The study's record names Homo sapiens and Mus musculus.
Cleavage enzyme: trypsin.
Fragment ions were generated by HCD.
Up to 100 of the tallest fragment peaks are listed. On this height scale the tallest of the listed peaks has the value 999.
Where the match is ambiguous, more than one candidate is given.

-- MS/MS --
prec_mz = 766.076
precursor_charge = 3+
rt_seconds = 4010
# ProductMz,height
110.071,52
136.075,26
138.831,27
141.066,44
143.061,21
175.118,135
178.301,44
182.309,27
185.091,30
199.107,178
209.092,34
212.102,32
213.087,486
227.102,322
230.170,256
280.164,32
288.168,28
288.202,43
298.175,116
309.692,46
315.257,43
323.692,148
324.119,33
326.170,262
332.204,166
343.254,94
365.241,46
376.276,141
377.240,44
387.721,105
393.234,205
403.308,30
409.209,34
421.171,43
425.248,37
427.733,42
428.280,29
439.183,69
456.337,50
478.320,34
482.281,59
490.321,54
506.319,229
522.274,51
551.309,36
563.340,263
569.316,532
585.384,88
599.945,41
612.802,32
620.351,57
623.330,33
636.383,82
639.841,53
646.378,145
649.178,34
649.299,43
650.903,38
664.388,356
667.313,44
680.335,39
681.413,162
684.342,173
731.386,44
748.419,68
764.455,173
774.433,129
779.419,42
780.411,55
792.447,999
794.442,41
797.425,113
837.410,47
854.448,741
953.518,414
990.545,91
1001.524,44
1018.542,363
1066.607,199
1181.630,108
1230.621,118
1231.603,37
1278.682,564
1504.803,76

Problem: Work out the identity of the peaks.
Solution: 175.118 = y1, 288.202 = y2, 482.281 = y4, 569.316 = y5, 684.342 = y6, 797.425 = y7, 854.448 = y8, 427.733 = y8^2+, 953.518 = y9, 1066.607 = y10, 1181.630 = y11, 1278.682 = y12, 639.841 = y12^2+, 393.234 = b1, 506.319 = b2, 563.340 = b3, 664.388 = b4, 792.447 = b5, 1018.542 = b7, 1230.621 = b9, 551.309 = y5-18, 667.313 = y6-17, 779.419 = y7-18, 646.378 = b4-18, 774.433 = b5-18, 1001.524 = b7-17, 365.241 = a1, 478.320 = a2, 764.455 = a5, 990.545 = a7, 185.091 = PD-28 internal, 199.107 = PE-28 internal, 209.092 = PE-18 internal, 213.087 = PD internal, 227.102 = PE internal, 326.170 = PDI internal, 439.183 = PEPD internal, 110.071 = immonium H, 136.075 = immonium Y, 230.170 = cleaved tag

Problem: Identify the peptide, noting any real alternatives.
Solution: (+229.16)-YLGTQPEPDIVGLDSGHIR (prob. 99%)